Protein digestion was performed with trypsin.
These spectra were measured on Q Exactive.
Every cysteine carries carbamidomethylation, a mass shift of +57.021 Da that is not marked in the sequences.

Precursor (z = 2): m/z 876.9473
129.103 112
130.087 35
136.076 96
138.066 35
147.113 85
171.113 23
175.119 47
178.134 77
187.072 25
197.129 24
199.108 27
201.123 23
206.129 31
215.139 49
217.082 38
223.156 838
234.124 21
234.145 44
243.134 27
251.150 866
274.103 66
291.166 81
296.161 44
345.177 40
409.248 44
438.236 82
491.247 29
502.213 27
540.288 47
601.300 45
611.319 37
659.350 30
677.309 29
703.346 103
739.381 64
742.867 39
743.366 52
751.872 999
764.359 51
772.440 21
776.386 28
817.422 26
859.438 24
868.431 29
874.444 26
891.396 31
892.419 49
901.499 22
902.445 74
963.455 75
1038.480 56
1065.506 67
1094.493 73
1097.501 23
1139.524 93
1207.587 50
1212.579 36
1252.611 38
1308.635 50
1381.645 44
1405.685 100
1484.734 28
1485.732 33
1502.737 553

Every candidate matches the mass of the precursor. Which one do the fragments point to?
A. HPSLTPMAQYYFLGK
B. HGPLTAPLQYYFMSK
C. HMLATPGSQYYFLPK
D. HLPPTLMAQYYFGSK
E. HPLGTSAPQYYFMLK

HLPPTLMAQYYFGSK, option D. Matched b and y ions per candidate: 3 for A, 2 for B, 3 for C, 16 for D and 3 for E.

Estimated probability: 99%
Peak identities:
- 147.113: y1
- 234.145: y2
- 291.166: y3
- 438.236: y4
- 601.300: y5
- 764.359: y6
- 892.419: y7
- 963.455: y8
- 1094.493: y9
- 1207.587: y10
- 1308.635: y11
- 1405.685: y12
- 703.346: y12^2
- 1502.737: y13
- 751.872: y13^2
- 251.150: b2
- 129.103: y1-H2O
- 130.087: y1-NH3
- 1484.734: y13-H2O
- 742.867: y13-H2O^2
- 743.366: y13-NH3^2
- 223.156: a2
- 868.431: precursor-NH3^2
- 171.113: PT-CO internal
- 197.129: TL-H2O internal
- 199.108: PT internal
- 215.139: TL internal
- 296.161: PPT internal
- 409.248: LPPT internal
- 540.288: PPTLM internal
- 611.319: PPTLMA internal
- 136.076: immonium Y
- 1485.732: y13-H2O M+1